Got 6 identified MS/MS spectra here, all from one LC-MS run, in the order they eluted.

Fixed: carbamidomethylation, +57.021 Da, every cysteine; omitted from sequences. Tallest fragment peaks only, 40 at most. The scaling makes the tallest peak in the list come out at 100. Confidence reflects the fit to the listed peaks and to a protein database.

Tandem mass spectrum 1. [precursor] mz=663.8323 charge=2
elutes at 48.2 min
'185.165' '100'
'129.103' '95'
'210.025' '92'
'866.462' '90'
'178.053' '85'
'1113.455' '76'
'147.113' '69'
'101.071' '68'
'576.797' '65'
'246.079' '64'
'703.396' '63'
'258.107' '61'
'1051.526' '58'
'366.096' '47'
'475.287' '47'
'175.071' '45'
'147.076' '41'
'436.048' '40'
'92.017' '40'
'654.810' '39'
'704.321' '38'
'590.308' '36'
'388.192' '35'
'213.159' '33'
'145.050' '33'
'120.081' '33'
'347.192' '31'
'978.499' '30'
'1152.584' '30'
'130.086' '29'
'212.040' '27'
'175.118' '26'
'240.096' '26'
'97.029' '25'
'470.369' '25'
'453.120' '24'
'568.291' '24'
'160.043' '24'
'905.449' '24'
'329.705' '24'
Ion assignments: 147.113 [y(1) +K] | 347.192 [y(3) +AE] | 475.287 [y(4) +K] | 590.308 [y(5) +D] | 703.396 [y(6) +L] | 866.462 [y(7) +Y] | 1152.584 [y(10) +TGQ] | 576.797 [y(10)²⁺] | 175.071 [b(2) +SS] | 129.103 [y(1)-H2O] | 130.086 [y(1)-NH3] | 568.291 [y(10)-NH3²⁺] | 258.107 [b(3)-H2O] | 147.076 [a(2)] | 101.071 [immonium Q]
ID: SSTGQYLDKAEK [0.99]
PTMs: none | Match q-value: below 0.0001 | Order not fixed by the main ion series: T3-Q5, A10-E11

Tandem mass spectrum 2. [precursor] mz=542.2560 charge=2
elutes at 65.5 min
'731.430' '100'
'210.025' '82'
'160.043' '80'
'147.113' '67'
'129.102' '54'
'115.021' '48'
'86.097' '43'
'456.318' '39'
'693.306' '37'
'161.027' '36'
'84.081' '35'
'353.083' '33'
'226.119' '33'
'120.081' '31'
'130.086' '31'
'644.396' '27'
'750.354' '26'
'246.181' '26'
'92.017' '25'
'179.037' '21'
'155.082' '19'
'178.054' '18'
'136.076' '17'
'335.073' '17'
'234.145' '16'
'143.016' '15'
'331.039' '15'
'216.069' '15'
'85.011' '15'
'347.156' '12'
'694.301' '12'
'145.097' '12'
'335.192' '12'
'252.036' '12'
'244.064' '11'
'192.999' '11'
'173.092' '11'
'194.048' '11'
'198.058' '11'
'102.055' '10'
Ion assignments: 147.113 [y(1) +K] | 234.145 [y(2) +S] | 693.306 [y(6)] | 347.156 [y(6)²⁺] | 173.092 [b(2) +AT] | 129.102 [y(1)-H2O] | 130.086 [y(1)-NH3] | 155.082 [b(2)-H2O] | 226.119 [b(3)-H2O] | 145.097 [a(2)] | 84.081 [immonium K-NH3] | 120.081 [immonium F]
ID: ATAFPAMCSK [0.90]
PTMs: only the fixed ones | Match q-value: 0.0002 | Order not fixed by the main ion series: A1-T2, A3-F4, P5-C8

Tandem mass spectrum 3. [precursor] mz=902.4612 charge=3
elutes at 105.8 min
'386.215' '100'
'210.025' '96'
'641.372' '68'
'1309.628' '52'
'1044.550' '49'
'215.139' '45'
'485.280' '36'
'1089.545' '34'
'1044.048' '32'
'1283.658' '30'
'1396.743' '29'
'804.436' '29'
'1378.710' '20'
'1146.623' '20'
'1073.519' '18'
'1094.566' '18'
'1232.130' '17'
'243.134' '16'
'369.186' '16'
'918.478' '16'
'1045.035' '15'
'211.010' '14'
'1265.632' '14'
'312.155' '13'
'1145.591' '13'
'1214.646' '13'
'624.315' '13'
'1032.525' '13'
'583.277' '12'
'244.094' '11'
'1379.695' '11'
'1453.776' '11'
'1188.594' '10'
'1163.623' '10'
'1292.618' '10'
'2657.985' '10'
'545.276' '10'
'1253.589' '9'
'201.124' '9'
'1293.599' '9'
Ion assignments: 386.215 [y(3) +PNR] | 485.280 [y(4) +V] | 641.372 [y(6) +GV] | 804.436 [y(7) +Y] | 918.478 [y(8) +N] | 1032.525 [y(9) +N] | 1089.545 [y(10) +G] | 545.276 [y(10)²⁺] | 1309.628 [y(12) +GY] | 1044.048 [y(19)²⁺] | 1094.566 [y(20)²⁺ +T] | 1188.594 [y(22)²⁺ +ST] | 1232.130 [y(23)²⁺ +S] | 243.134 [b(2) +EL] | 1073.519 [b(10)] | 1283.658 [b(12) +PL] | 1396.743 [b(13) +I] | 1453.776 [b(14) +G] | 369.186 [y(3)-NH3] | 312.155 [b(3)-H2O] | 215.139 [a(2)] | 201.124 [internal-LS] | 1044.550 [y(19)²⁺ isotope]
ID: ELSSTTPNRSPLIGYGNNYGVVPNR [0.99]
PTMs: none | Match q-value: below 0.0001 | Order not fixed by the main ion series: E1-L2, S4-T5, P7-S10, P11-L12, G20-V21, P23-R25

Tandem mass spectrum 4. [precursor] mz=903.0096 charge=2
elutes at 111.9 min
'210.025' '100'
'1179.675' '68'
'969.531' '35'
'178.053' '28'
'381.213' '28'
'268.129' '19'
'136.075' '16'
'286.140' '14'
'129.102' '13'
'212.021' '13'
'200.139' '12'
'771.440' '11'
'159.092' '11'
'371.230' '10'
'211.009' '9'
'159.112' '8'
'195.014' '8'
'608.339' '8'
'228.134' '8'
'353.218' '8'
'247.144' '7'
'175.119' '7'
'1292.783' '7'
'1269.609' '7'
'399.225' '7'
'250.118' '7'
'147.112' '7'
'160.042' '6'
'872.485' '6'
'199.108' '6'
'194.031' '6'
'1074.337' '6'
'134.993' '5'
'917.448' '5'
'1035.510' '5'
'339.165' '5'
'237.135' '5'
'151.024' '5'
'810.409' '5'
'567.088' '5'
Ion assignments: 147.112 [y(1) +K] | 771.440 [y(8)] | 872.485 [y(9) +T] | 969.531 [y(10) +P] | 1179.675 [y(12) +PI] | 1292.783 [y(13) +I] | 228.134 [b(2) +NI] | 129.102 [y(1)-H2O] | 608.339 [b(6)-H2O] | 200.139 [a(2)] | 268.129 [internal-PTS-H2O] | 286.140 [internal-PTS] | 399.225 [internal-IPTS]
ID: NIPTSIPIPTPAVTGQAK [0.90]
PTMs: none | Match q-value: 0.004 | Order not fixed by the main ion series: N1-I2, P3-S5, P7-I8, P11-A17

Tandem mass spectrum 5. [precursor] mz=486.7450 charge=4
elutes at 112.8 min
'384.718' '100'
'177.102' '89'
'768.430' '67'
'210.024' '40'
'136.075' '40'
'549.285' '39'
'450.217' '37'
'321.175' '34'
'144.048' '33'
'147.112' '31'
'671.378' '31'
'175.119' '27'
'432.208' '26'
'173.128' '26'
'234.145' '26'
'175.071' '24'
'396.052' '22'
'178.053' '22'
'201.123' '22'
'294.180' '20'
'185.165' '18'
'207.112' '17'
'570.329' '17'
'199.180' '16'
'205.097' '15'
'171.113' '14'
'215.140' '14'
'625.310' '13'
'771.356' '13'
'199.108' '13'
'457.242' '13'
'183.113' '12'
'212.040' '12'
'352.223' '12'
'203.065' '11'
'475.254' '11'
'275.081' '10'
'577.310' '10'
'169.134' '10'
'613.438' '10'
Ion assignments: 147.112 [y(1) +K] | 234.145 [y(2) +S] | 321.175 [y(3) +S] | 450.217 [y(4) +E] | 549.285 [y(5) +V] | 203.065 [b(2) +DS] | 432.208 [y(4)-H2O] | 175.071 [a(2)]
ID: DSSIHVKELEEQVESSK [0.90]
PTMs: none | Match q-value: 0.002 | Order not fixed by the main ion series: D1-S2, S3-Q12

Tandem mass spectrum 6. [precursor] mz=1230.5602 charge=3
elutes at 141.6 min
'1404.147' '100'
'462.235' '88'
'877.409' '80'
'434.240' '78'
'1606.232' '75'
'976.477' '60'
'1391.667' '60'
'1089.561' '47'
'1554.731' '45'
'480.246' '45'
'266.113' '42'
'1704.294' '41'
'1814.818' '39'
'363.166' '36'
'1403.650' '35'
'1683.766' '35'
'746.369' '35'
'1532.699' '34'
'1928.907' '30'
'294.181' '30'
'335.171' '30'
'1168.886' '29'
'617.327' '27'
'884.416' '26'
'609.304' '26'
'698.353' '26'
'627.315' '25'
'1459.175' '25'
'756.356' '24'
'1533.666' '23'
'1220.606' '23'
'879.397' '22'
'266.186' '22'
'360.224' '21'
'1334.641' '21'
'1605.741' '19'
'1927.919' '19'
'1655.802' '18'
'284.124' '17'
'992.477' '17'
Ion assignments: 360.224 [y(3) +NVK] | 617.327 [y(5) +QE] | 746.369 [y(6) +E] | 877.409 [y(7) +M] | 976.477 [y(8) +V] | 1089.561 [y(9) +L] | 1220.606 [y(10) +M] | 1334.641 [y(11) +N] | 1391.667 [y(12) +G] | 1554.731 [y(13) +Y] | 1683.766 [y(14) +E] | 1814.818 [y(15) +M] | 1403.650 [y(23)²⁺] | 1605.741 [y(26)²⁺ +FEQ] | 284.124 [b(3) +EGP] | 480.246 [b(5) +PV] | 627.315 [b(6) +F] | 756.356 [b(7) +E] | 884.416 [b(8) +Q] | 266.113 [b(3)-H2O] | 363.166 [b(4)-H2O] | 462.235 [b(5)-H2O] | 609.304 [b(6)-H2O] | 294.181 [internal-PPV] | 698.353 [internal-PPVFEQ] | 1404.147 [y(23)²⁺ isotope]
ID: EGPPVFEQPEMTYEKLMEYGNMLVMEQENVK [0.90]
PTMs: none | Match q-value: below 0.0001 | Order not fixed by the main ion series: E1-P3, P4-V5, P9-L16, Q27-E28, N29-K31

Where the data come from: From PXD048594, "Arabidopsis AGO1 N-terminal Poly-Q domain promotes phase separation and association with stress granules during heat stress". Species sampled: Arabidopsis thaliana. GFP-AGO1 was immunoprecipitated from Arabidopsis seedlings after 1 h heat stress at 37°C and its interacting proteins were identified by mass spectrometry. Enrichment was measured against Col-0 and GFP-only control IPs. The proteins had been digested by trypsin. Measured on Q Exactive Plus.